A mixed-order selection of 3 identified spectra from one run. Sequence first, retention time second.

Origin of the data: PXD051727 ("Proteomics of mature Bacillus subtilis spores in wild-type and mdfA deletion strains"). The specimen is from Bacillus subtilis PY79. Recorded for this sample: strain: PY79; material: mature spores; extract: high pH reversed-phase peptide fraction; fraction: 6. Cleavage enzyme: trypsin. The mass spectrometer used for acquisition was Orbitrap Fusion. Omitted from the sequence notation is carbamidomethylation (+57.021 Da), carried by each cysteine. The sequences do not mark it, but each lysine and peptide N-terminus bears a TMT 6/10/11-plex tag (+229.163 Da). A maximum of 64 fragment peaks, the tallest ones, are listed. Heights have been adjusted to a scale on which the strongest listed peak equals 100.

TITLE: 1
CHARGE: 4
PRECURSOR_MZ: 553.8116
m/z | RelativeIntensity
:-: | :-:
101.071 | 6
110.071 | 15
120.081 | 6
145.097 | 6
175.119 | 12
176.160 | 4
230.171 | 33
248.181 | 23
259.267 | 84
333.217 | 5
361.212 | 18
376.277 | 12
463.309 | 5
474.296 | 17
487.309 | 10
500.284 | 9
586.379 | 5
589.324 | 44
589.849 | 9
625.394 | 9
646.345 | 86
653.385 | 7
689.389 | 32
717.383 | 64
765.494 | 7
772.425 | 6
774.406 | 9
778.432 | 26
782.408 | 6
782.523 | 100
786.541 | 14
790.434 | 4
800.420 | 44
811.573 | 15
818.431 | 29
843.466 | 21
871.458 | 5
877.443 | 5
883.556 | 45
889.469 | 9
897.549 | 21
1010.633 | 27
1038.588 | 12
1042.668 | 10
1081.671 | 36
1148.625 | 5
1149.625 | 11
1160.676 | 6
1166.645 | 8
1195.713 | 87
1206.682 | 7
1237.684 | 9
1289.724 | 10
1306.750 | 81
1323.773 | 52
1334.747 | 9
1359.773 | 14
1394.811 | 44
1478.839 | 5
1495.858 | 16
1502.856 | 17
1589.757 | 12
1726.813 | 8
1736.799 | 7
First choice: MIDGATAQNALN[Deamidated]HIKR
Match probability: 99%
Ions assigned: Q immonium (101.07); H immonium (110.07); y1 (175.12); cleaved tag (230.17); a1 (333.22); b1 (361.21); b2 (474.30); b3 (589.32); y8-NH3^2 (589.85); b4 (646.35); y10-NH3^2 (689.39); b5 (717.38); y4-NH3 (765.49); y4 (782.52); a6 (790.43); b6-H2O (800.42); b6 (818.43); b7-H2O (871.46); b7 (889.47); y5 (897.55); y6 (1010.63); y7 (1081.67); y8 (1195.71); y9-NH3 (1306.75); y9 (1323.77); y10 (1394.81); y11-NH3 (1478.84); y11 (1495.86)
Retention time: 61.2 min

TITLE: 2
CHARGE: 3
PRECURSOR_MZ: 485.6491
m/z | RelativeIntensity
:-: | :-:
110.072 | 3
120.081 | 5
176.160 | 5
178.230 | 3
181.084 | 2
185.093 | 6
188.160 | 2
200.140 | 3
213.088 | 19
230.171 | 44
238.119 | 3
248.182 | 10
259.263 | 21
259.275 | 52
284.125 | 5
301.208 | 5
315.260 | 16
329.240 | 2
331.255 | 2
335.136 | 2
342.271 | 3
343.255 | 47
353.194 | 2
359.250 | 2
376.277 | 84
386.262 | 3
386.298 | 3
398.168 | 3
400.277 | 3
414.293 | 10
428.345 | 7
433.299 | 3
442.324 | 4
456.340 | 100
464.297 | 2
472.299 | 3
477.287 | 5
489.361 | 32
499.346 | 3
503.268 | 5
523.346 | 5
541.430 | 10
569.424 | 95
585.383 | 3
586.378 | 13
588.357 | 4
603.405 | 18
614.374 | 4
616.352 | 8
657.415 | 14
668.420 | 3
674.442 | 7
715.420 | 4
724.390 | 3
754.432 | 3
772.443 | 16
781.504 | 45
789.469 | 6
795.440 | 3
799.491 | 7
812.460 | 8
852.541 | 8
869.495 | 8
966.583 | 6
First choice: ILLPDANLK
Match probability: 99%
Ions assigned: int PD-CO (185.09); int PD (213.09); cleaved tag (230.17); int PDA (284.13); a1 (315.26); b1 (343.26); y1-NH3 (359.25); y1 (376.28); int PDAN (398.17); a2 (428.35); b2 (456.34); y2 (489.36); a3 (541.43); b3 (569.42); y3-NH3 (586.38); y3 (603.41); y4-NH3 (657.42); y4 (674.44); y5-NH3 (772.44); b5 (781.50); y5 (789.47); b6 (852.54); y6-NH3 (869.50); b7 (966.58)
Retention time: 75.4 min

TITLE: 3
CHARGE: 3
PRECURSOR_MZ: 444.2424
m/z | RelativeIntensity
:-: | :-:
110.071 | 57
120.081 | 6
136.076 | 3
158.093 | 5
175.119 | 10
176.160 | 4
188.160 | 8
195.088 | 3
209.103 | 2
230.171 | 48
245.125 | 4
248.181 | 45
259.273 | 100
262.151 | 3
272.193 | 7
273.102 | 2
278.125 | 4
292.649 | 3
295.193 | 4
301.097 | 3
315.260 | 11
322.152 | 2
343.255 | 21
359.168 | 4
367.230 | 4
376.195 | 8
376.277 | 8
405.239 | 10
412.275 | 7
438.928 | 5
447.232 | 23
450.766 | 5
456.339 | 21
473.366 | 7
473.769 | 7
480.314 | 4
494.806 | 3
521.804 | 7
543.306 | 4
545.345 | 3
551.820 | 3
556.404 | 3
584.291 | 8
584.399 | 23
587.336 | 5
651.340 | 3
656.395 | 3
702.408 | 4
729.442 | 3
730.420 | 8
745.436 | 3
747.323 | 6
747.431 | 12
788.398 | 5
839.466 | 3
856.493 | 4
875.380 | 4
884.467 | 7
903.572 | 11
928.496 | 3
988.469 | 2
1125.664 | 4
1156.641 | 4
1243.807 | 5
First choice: ILQM[Dioxidation]HANSR
Match probability: 90%
Ions assigned: H immonium (110.07); y1-NH3 (158.09); y1 (175.12); cleaved tag (230.17); y2-NH3 (245.13); y2 (262.15); y5^2 (292.65); a1 (315.26); b1 (343.26); y3-NH3 (359.17); y3 (376.20); y4 (447.23); b2 (456.34); a3 (556.40); y5 (584.29); b3 (584.40); y6 (747.32); b4 (747.43); y7 (875.38); y8 (988.47)
Retention time: 25.4 min